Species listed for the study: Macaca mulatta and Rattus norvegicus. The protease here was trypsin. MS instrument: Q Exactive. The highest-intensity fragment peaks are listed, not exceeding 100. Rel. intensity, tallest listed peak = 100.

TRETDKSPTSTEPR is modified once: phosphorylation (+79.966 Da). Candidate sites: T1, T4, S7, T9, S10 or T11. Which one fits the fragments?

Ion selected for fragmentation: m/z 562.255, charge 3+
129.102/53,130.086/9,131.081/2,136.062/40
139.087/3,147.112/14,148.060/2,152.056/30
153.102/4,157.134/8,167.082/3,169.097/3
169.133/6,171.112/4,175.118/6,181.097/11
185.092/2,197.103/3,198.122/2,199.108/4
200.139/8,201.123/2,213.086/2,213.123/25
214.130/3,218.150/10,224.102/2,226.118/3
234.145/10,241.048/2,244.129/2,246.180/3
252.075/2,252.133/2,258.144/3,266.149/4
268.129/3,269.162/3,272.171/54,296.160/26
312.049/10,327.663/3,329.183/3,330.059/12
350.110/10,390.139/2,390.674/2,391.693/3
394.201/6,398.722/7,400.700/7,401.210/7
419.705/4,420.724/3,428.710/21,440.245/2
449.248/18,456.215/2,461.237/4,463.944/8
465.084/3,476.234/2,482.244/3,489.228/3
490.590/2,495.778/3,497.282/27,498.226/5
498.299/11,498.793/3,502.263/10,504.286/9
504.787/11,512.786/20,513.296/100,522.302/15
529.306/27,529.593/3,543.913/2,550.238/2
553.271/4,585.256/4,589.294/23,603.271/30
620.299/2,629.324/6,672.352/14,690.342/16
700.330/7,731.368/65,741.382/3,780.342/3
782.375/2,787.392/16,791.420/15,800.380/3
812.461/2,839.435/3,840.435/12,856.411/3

With the modification on S7 there is a fit to y7++ at 394.201, y6 at 690.342 and y7 at 787.392; with it on T9 there is not. A fit to b5 at 603.271 and b6 at 731.368 is obtained with S7 and not with T4. It is S7, and not S10, that fits y5 at 589.294, y6 at 690.342 and y7 at 787.392. The site is S7, that is, TRETDKS(ph)PTSTEPR.

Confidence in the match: 99%
Fragment matches: {"y1 +R": 175.118, "y2 +P": 272.171, "y3 +E": 401.210, "y4 +T": 502.263, "y5 +S": 589.294, "y6 +T": 690.342, "y7 +P": 787.392, "y7++": 394.201, "b5": 603.271, "b6 +K": 731.368, "y8-H3PO4": 856.411, "y8-H3PO4++": 428.710, "b5-H2O": 585.256, "b7-H3PO4": 800.380, "b7-H3PO4++": 400.700, "parent-H3PO4+++": 529.593}